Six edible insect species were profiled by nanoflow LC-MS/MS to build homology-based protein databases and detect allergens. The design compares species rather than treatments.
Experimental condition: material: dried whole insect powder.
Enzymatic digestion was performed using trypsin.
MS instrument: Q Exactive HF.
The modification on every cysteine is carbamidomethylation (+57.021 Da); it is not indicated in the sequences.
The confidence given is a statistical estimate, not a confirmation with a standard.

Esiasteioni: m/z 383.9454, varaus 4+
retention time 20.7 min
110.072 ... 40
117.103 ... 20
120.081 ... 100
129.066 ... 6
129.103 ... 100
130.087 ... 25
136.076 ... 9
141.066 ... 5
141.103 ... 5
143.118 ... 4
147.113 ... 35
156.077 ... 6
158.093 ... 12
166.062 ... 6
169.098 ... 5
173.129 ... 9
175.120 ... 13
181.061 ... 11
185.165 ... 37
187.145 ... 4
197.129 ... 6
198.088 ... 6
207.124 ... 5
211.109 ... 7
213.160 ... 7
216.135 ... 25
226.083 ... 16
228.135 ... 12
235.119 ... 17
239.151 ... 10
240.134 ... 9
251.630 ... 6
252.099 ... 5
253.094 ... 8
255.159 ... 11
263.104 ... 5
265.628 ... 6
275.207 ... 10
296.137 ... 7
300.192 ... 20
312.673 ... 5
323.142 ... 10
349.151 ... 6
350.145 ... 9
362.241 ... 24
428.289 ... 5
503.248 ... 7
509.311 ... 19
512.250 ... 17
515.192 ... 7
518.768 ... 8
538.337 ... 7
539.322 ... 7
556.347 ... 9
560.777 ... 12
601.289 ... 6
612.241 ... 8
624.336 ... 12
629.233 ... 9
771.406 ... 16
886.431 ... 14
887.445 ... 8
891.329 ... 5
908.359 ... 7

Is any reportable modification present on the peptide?
Yes, it bears deamidation on N7.

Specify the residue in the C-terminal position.
Lysine, written K.

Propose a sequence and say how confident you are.
VQNAPHN(deam)FDFSKK 0.99

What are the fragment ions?
147.11 (y1), 275.21 (y2), 362.24 (y3), 509.31 (y4), 255.16 (y4++), 624.34 (y5), 312.67 (y5++), 771.41 (y6), 886.43 (y7), 512.25 (y8++), 560.78 (y9++), 228.14 (b2), 129.10 (y1-H2O), 130.09 (y1-NH3), 503.25 (y8-H2O++), 211.11 (b2-NH3), 141.10 (AP-CO internal), 169.10 (AP internal), 207.12 (PH-CO internal), 216.14 (SK internal), 235.12 (PH internal), 253.09 (HN(deam) internal), 263.10 (N(deam)F internal), 350.15 (PHN(deam) internal), 515.19 (HN(deam)FD internal), 612.24 (PHN(deam)FD internal), 110.07 (Imm-H), 120.08 (Imm-F)

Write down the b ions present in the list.
b2.

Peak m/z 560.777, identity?
m/z 560.777 is identified as y9++, representing the last 9 residues (PHNFDFSKK), charge 2+.